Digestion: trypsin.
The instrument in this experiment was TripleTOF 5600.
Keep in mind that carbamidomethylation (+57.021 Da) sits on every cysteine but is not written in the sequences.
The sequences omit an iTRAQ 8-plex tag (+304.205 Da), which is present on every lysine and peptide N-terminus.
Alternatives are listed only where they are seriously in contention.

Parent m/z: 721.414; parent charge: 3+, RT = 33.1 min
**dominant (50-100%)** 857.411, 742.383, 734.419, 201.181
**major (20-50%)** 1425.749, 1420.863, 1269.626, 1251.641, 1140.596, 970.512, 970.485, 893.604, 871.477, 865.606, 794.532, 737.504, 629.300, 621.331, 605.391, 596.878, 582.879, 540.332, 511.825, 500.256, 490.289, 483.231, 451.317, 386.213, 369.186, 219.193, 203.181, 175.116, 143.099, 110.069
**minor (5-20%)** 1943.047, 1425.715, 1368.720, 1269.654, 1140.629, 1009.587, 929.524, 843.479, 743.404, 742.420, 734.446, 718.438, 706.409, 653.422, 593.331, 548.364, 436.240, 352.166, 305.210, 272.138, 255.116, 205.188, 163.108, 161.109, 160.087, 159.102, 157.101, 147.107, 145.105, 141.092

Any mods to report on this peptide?
No modification to report.

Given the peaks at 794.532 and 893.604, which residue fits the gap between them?
Observed difference: 99.072. Matching residue: valine (V). Residue mass: 99.068.

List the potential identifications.
KGVEGLIDIENPNR
Estimated probability: 0.99

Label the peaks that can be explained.
- y1, 175.12
- y3, 386.21
- y4, 500.26
- y5, 629.30
- y6, 742.38
- y7, 857.41
- y8, 970.49
- y10, 1140.60
- y11, 1269.65
- y12, 1368.72
- y13, 1425.75
- b1, 737.50
- b2, 794.53
- b3, 893.60
- b4²⁺, 511.83
- b5²⁺, 540.33
- b6²⁺, 596.88
- b7²⁺, 653.42
- b8, 1420.86
- y2-NH3, 272.14
- y3-NH3, 369.19
- y4-NH3, 483.23
- y11-H2O, 1251.64
- a3, 865.61
- whole tag, 305.21

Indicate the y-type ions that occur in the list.
y1, y3, y4, y5, y6, y7, y8, y10, y11, y12 and y13.

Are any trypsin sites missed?
The missed-cleavage count is 1, with no cut after K1.

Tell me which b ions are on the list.
b1, b2, b3, b4, b5, b6, b7 and b8.

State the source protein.
28 kDa heat- and acid-stable phosphoprotein (Pdap1, Q3UHX2), residues 75 to 88.